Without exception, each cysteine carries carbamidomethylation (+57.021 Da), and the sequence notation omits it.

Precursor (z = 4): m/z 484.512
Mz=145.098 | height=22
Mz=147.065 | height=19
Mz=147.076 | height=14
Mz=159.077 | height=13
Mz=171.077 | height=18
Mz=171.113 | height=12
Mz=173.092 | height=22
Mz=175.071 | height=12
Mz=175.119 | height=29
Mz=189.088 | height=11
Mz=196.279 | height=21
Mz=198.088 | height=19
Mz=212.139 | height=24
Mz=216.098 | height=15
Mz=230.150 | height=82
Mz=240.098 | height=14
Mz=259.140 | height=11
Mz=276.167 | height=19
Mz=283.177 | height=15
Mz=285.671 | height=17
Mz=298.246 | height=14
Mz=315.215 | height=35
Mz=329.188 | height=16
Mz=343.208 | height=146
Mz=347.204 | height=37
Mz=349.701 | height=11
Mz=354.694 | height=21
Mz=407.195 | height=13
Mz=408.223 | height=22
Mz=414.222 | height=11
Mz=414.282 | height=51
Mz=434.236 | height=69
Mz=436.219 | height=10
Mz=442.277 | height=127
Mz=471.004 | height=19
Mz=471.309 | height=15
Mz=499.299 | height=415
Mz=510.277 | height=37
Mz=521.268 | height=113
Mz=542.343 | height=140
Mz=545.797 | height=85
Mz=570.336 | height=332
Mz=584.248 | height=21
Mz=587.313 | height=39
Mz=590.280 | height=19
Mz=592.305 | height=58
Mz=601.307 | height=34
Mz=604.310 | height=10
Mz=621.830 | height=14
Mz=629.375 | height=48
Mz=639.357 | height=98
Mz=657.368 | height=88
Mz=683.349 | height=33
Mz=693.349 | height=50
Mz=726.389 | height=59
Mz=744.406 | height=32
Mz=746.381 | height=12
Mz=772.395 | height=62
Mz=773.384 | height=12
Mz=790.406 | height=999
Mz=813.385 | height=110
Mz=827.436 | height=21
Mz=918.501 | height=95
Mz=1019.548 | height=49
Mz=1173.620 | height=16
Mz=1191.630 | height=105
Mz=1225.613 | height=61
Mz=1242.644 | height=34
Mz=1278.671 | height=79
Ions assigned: 175.119 = y1 +R; 276.167 = y2 +T; 347.204 = y3 +A; 434.236 = y4 +S; 521.268 = y5 +S; 592.305 = y6 +A; 693.349 = y7 +T; 790.406 = y8 +P; 918.501 = y9 +K; 1019.548 = y10 +T; 510.277 = y10^2+; 545.797 = y11^2+ +A; 1191.630 = y12 +T; 1278.671 = y13 +S; 683.349 = y14^2+ +S; 343.208 = b3 +RSV; 442.277 = b4 +V; 499.299 = b5 +G; 570.336 = b6 +A; 285.671 = b6^2+; 657.368 = b7 +S; 329.188 = b7^2+; 744.406 = b8 +S; 259.140 = y2-17; 772.395 = y8-18; 773.384 = y8-17; 1173.620 = y12-18; 587.313 = y12-18^2+; 639.357 = b7-18; 726.389 = b8-18; 827.436 = b9-18; 414.222 = b9-18^2+; 315.215 = a3; 414.282 = a4; 542.343 = a6; 629.375 = a7; 145.098 = int. TA-28; 147.076 = int. SS-28; 159.077 = int. AS; 171.077 = int. ST-18; 173.092 = int. TA; 175.071 = int. SS; 189.088 = int. ST; 198.088 = int. GAS-18; 212.139 = int. TK-18; 216.098 = int. GAS; 230.150 = int. TK
Peptide call: RSVVGASSTATKPTASSATR - 0.99
PTMs: none | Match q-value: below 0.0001 | Protein match: Uncharacterized protein (SMACR_03465, A0A8S8ZXP4) | Residues: 99-118 | Measured neutral mass: 1934.019 Da | Residues the ladder does not order: R1-V3

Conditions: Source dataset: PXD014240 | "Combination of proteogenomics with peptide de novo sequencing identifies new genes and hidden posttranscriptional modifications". Sample organism: Sordaria macrospora. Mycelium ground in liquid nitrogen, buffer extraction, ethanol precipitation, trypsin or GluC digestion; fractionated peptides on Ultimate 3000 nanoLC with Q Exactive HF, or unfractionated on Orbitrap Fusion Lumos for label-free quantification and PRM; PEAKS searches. Sample conditions: strain: R19027 (wild type); genotype: wild type; genome: PRJNA391581; material: mycelium; time: 7 days; medium: BMM liquid medium; method: trypsin digestion, pH 8. enzyme=trypsin.